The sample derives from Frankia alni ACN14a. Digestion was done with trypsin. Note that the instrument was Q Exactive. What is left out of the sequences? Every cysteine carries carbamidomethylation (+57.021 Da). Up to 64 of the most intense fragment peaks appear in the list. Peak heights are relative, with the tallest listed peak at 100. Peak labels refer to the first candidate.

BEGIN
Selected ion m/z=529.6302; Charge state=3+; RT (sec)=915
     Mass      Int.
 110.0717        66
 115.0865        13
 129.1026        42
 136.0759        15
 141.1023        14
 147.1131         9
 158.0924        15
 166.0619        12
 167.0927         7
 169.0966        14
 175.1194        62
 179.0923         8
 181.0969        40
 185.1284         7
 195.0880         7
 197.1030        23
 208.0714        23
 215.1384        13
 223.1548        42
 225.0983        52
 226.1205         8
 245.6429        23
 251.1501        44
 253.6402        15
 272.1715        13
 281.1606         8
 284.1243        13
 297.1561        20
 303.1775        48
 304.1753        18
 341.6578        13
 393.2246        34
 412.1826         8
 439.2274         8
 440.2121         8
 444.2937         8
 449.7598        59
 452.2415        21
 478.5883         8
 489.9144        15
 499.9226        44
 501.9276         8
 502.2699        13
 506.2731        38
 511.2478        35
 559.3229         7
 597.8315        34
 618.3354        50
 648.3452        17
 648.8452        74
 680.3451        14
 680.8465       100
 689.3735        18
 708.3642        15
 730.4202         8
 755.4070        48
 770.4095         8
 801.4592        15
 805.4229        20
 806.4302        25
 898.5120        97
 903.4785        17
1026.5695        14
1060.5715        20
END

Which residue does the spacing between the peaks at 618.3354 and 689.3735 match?
Observed 71.0381, residue mass 71.0371, matched to alanine (A).

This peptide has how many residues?
17 residues.

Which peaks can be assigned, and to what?
147.1131 = y1, 730.4202 = y7, 801.4592 = y8, 898.5120 = y9, 449.7598 = y9²⁺, 1026.5695 = y11, 597.8315 = y13²⁺, 251.1501 = b2, 393.2246 = b4, 245.6429 = b5²⁺, 281.1606 = b6²⁺, 618.3354 = b7, 689.3735 = b8, 129.1026 = y1-H2O, 304.1753 = b3-H2O, 223.1548 = a2, 226.1205 = internal PAG, 297.1561 = internal APAG, 110.0717 = immonium H

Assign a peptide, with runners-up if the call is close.
  HLAAPAGAPATRPATGK (confidence 99%)

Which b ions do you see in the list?
b2, b4, b5, b6, b7 and b8.

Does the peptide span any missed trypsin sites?
None.